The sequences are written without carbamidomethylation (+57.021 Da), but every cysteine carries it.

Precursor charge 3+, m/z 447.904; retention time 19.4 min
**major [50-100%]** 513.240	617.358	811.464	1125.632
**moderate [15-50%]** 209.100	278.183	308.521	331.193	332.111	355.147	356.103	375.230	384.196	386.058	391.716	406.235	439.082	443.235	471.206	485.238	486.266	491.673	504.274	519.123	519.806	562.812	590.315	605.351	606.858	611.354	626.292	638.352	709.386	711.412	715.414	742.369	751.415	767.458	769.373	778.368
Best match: ESSARPPLETVR (confidence 0.90)
PTMs: none
Formula: C56H96N18O20
Theoretical neutral mass: 1340.7048 Da
Intensity explained: 39%
Backbone bonds with an ion: 6 of 11
Stretches of unproven order: E1-S2, A4-R5, T10-R12
Fragment assignments:
- 811.46: y7
- 513.24: b5-H2O
- 1125.63: y10
- 617.36: y5
- 504.27: y4
- 406.24: y7^2+
- 519.81: y9^2+
- 375.23: y3
- 486.27: y4-H2O

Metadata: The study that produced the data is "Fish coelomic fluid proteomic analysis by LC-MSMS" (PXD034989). Protein cleavage by trypsin. The instrument was timsTOF Pro.